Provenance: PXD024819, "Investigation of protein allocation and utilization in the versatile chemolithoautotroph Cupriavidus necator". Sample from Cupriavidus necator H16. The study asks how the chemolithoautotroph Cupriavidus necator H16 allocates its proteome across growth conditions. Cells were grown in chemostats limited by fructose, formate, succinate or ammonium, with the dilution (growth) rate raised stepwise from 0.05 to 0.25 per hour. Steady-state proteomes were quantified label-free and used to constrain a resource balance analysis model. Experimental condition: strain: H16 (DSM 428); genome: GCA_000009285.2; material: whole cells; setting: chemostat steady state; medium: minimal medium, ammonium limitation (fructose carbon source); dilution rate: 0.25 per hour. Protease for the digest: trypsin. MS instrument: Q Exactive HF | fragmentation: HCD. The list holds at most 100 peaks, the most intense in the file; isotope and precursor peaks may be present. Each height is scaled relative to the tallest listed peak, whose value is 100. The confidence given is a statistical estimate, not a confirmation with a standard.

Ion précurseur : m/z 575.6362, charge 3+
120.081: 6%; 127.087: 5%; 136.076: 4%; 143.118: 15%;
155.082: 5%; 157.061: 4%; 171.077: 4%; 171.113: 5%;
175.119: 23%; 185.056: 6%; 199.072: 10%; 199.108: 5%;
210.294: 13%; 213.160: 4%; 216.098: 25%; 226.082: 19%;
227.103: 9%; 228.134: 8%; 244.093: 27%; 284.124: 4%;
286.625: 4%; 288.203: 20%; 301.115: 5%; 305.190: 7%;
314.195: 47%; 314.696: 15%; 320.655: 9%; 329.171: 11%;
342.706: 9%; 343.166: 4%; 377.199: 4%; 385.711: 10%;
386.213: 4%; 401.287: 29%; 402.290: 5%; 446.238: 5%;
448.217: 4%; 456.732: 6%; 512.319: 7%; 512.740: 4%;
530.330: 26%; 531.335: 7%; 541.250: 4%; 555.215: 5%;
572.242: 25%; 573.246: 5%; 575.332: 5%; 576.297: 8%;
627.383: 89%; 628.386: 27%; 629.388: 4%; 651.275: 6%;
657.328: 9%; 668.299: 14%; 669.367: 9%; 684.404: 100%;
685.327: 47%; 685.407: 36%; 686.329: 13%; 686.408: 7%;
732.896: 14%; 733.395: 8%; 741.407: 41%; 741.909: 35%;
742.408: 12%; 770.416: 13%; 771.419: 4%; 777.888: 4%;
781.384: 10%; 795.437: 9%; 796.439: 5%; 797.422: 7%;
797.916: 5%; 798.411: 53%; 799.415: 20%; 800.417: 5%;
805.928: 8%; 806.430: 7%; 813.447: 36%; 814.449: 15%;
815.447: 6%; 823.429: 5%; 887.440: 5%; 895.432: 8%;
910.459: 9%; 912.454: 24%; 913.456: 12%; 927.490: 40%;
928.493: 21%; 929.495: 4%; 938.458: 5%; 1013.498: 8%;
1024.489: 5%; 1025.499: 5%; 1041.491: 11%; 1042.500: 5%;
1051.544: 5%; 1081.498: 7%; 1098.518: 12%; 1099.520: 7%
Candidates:
1. NEGRDILNEGPEILR (confidence 99%)
Chemical formula: C72H121N23O26 | Calculated monoisotopic mass: 1723.8853 Da | Explained intensity: 87% | Bond coverage: 13 of 14 | Precursor neutral mass: 1723.887 Da | Order taken from the database: R4-D5
Fragment assignments: 175.12 = y1, 288.20 = y2, 401.29 = y3, 530.33 = y4, 627.38 = y5, 314.20 = y5++, 684.40 = y6, 342.71 = y6++, 813.45 = y7, 927.49 = y8, 741.41 = y13++, 805.93 = y14++, 244.09 = b2, 301.12 = b3, 572.24 = b5, 286.63 = b5++, 685.33 = b6, 343.17 = b6++, 798.41 = b7, 912.45 = b8, 456.73 = b8++, 1041.49 = b9, 1098.52 = b10, 512.32 = y4-H2O, 305.19 = y5-H2O++, 795.44 = y7-H2O, 910.46 = y8-NH3, 732.90 = y13-NH3++, 797.42 = y14-NH3++, 226.08 = b2-H2O, 555.22 = b5-NH3, 668.30 = b6-NH3, 781.38 = b7-NH3, 895.43 = b8-NH3, 448.22 = b8-NH3++, 512.74 = b9-NH3++, 1081.50 = b10-NH3, 541.25 = b10-NH3++, 216.10 = a2, 657.33 = a6, 770.42 = a7, 1013.50 = a9, 127.09 = GP-CO internal, 155.08 = GP internal, 199.11 = PE-CO internal, 227.10 = PE internal, 228.13 = LN internal, 284.12 = EGP internal, 314.70 = y5++ iso1, 402.29 = y3 iso1, 531.34 = y4 iso1, 573.25 = b5 iso1, 628.39 = y5 iso1, 629.39 = y5 iso2, 685.41 = y6 iso1, 686.33 = b6 iso1, 686.41 = y6 iso2, 733.40 = y13-NH3++ iso1, 741.91 = y13++ iso1, 742.41 = y13++ iso2, 771.42 = a7 iso1, 796.44 = y7-H2O iso1, 799.42 = b7 iso1, 800.42 = b7 iso2, 806.43 = y14++ iso1, 814.45 = y7 iso1, 815.45 = y7 iso2, 913.46 = b8 iso1, 928.49 = y8 iso1, 929.50 = y8 iso2, 1042.50 = b9 iso1, 1099.52 = b10 iso1